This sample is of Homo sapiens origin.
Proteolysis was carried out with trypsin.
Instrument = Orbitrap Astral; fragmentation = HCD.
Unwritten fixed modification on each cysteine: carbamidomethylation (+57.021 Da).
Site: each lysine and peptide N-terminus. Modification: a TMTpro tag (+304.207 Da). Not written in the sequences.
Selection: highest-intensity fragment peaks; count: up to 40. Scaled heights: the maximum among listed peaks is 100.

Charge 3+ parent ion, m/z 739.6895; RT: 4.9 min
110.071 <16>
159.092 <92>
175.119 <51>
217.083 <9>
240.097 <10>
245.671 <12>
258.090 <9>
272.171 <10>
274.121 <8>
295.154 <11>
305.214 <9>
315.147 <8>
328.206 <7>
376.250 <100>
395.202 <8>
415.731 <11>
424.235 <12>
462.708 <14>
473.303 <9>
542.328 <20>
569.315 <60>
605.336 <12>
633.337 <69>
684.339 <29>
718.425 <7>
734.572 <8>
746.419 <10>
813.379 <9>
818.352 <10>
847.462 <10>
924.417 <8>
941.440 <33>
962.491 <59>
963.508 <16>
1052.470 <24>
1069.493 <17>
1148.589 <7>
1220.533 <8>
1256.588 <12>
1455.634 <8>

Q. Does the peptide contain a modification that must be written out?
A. None to report.

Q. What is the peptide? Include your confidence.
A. APCITDWQQEDGTVHR - secure

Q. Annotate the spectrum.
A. [(175.12, "y1"), (569.32, "y5"), (684.34, "y6"), (813.38, "y7"), (941.44, "y8"), (1069.49, "y9"), (376.25, "b1"), (473.30, "b2"), (633.34, "b3"), (746.42, "b4"), (847.46, "b5"), (962.49, "b6"), (295.15, "y2-NH3"), (924.42, "y8-NH3"), (462.71, "y8-NH3(2+)"), (1052.47, "y9-NH3"), (605.34, "a3"), (718.43, "a4"), (217.08, "internal TD"), (258.09, "internal PC"), (274.12, "internal CI"), (315.15, "internal WQ"), (395.20, "internal GTVH"), (110.07, "imm(H)"), (159.09, "imm(W)"), (305.21, "tag ion")]

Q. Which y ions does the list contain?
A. y1, y5, y6, y7, y8 and y9.

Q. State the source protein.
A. Interleukin-6 receptor subunit beta (IL6ST, P40189), residues 464 to 479.